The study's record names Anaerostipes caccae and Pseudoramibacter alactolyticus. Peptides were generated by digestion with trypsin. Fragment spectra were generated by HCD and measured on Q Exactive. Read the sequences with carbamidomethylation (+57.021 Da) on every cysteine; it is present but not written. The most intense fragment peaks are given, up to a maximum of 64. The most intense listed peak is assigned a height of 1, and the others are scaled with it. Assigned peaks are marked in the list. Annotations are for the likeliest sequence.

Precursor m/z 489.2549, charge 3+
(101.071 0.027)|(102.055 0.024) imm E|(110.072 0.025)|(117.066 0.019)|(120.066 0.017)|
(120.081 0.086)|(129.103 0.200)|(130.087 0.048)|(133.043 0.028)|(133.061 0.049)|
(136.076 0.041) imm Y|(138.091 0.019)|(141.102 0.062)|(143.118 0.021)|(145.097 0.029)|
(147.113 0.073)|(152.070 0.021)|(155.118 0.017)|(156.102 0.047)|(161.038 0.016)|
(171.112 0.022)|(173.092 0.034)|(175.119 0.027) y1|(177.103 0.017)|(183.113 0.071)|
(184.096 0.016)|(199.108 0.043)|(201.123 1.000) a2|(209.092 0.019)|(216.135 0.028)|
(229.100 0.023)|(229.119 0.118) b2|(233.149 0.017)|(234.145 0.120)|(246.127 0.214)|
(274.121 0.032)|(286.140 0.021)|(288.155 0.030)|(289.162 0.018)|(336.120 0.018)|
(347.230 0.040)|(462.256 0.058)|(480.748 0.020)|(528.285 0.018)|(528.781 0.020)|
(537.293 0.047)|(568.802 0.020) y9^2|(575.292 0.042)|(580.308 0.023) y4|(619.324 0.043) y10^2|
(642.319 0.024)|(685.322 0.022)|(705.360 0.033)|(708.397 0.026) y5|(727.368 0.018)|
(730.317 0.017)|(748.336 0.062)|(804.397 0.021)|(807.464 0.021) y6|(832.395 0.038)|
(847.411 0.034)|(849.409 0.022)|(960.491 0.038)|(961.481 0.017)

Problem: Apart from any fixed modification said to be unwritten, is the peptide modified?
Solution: None to report.

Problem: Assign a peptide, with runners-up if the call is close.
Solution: DITAEEVKEIYR, probability 0.90

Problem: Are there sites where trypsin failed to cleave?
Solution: Yes, 1; the enzyme did not cut after K8.

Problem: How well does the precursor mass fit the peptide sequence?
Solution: Calculation gives m/z 489.2560, hence an error of -2.1 ppm.

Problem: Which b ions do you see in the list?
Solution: b2.